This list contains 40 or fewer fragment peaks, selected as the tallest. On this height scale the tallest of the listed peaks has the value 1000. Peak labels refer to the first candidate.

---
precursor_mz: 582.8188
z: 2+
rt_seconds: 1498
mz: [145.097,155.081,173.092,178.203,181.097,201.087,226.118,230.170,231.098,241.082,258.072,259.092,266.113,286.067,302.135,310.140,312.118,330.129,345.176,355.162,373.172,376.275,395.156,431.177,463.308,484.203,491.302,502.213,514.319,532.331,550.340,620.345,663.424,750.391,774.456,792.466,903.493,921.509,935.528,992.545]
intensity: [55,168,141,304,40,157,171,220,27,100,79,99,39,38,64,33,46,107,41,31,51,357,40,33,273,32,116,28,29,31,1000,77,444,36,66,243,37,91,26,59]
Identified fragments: 145.10 a2; 155.08 b2-18; 173.09 b2; 201.09 int AE; 226.12 b3-18; 230.17 whole tag; 231.10 int EE-28; 241.08 int EE-18; 259.09 int EE; 302.14 int TAE; 312.12 int AEE-18; 330.13 int AEE; 345.18 a4; 355.16 b4-18; 373.17 b4; 376.28 y1; 431.18 int TAEE; 463.31 y2; 484.20 b5-18; 502.21 b5; 532.33 y3-18; 550.34 y3; 663.42 y4; 774.46 y5-18; 792.47 y5; 903.49 y6-18; 921.51 y6; 992.55 y7
Leading candidate: ATAEEISSK[TMT6plex] (0.99)
Elemental formula: C46[13C]4H86N11[15N]O19 | Calculated mass: 1163.6237 Da | Precursor mass error: -0.5 ppm | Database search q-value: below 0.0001 | Protein match: 2,4-dienoyl-CoA reductase [(3E)-enoyl-CoA-producing], mitochondrial (Decr1, Q9CQ62) | Protein positions: 98-106 | Species: Mus musculus | Neutral mass: 1163.623 Da

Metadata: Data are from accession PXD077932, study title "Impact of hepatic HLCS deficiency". Material from Mus musculus was analysed. Peptides were produced with trypsin as the protease. Mass spectrometer Orbitrap Fusion Lumos, fragmentation HCD.